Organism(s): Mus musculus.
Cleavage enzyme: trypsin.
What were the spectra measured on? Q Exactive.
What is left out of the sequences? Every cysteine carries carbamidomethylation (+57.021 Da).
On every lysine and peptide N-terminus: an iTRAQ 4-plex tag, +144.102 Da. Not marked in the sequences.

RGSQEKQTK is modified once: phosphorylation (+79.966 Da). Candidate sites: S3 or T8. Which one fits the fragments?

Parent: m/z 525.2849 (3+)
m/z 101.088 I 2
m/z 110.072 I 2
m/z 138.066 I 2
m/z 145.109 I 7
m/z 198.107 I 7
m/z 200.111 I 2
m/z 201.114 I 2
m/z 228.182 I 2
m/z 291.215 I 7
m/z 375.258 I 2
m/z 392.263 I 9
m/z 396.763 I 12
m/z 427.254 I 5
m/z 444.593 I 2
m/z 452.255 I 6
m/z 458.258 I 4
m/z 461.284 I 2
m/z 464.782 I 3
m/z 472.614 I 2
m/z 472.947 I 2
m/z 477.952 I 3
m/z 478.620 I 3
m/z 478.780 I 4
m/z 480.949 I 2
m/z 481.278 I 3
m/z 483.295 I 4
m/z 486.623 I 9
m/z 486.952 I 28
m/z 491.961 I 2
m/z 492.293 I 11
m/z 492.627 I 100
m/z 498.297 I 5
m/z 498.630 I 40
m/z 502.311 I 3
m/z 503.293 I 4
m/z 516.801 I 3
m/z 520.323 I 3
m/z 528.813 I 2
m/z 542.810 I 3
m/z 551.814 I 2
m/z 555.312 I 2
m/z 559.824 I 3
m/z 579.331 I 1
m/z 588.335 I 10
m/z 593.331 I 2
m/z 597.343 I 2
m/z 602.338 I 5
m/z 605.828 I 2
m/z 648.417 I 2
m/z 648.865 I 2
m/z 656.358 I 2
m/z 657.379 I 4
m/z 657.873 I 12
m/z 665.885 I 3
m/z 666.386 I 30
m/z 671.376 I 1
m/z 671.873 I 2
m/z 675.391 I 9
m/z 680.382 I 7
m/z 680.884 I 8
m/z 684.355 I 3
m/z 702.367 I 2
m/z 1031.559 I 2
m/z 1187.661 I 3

Ion evidence (y2 at 392.263, y4 2+ at 396.763 and y3 at 520.323) fits S3, not T8. RGS(+79.97)QEKQTK, modified at S3.

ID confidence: 99%
Matched peaks:
| m/z | ion |
|---|---|
| 145.109 | whole tag |
| 291.215 | y1 |
| 392.263 | y2 |
| 396.763 | y4 2+ |
| 427.254 | b3-H3PO4 |
| 461.284 | y5 2+ |
| 478.780 | b6-H3PO4 2+ |
| 492.627 | prec-H3PO4 3+ |
| 502.311 | y3-H2O |
| 503.293 | y3-NH3 |
| 516.801 | y6-NH3 2+ |
| 520.323 | y3 |
| 542.810 | b7-H3PO4 2+ |
| 555.312 | b4-H3PO4 |
| 559.824 | y7-H3PO4 2+ |
| 588.335 | y8-H3PO4 2+ |
| 593.331 | b8-H3PO4 2+ |
| 684.355 | b5-H3PO4 |